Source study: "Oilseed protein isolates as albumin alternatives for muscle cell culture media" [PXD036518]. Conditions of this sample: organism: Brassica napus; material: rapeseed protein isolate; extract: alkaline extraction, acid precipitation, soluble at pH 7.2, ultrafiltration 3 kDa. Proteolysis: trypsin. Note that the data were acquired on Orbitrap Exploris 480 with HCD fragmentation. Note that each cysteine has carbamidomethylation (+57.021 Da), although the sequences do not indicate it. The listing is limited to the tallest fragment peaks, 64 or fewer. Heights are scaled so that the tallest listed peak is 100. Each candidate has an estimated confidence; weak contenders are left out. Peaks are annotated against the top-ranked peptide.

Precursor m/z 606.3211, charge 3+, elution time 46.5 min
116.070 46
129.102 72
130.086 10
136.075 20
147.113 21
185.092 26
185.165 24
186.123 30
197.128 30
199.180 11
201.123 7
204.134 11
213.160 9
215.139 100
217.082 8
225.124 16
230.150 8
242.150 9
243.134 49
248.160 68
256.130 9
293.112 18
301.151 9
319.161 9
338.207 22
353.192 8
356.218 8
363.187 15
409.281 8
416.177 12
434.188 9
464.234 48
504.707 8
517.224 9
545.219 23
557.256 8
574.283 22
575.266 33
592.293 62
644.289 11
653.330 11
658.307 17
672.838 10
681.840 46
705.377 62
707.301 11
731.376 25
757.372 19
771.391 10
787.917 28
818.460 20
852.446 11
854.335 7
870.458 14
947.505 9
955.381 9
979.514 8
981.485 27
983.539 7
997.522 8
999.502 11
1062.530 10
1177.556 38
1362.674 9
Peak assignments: y1 +K = 147.11 | y2 +T = 248.16 | y3 +D = 363.19 | y4 +T = 464.23 | y5 +Q = 592.29 | y6 +L = 705.38 | y6^2+ = 353.19 | y7 +L = 818.46 | y8 +E = 947.51 | y9 +D = 1062.53 | y10 +D = 1177.56 | y11^2+ +K = 653.33 | y12 +G = 1362.67 | y12^2+ = 681.84 | y13^2+ +V = 731.38 | y14^2+ +L = 787.92 | b2 +EL = 243.13 | b3 +L = 356.22 | b8 = 870.46 | b9 +E = 999.50 | y1-H2O = 129.10 | y1-NH3 = 130.09 | y2-H2O = 230.15 | y2-NH3^2+ = 116.07 | y5-H2O = 574.28 | y5-NH3 = 575.27 | y12-H2O^2+ = 672.84 | b2-H2O = 225.12 | b3-H2O = 338.21 | b8-H2O = 852.45 | b9-H2O = 981.49 | a2 = 215.14 | internal LV-CO = 185.17 | internal GK = 186.12 | internal LV = 213.16 | internal TD = 217.08 | internal LQ = 242.15 | internal GKD = 301.15 | internal GKDD = 416.18
Candidates:
* ELLVGKDDELLQTDTK	high, 99%
Elemental formula: C78H133N19O30; Theoretical neutral mass: 1815.9466 Da; Explained intensity: 77%; Cleavages seen: 14 of 15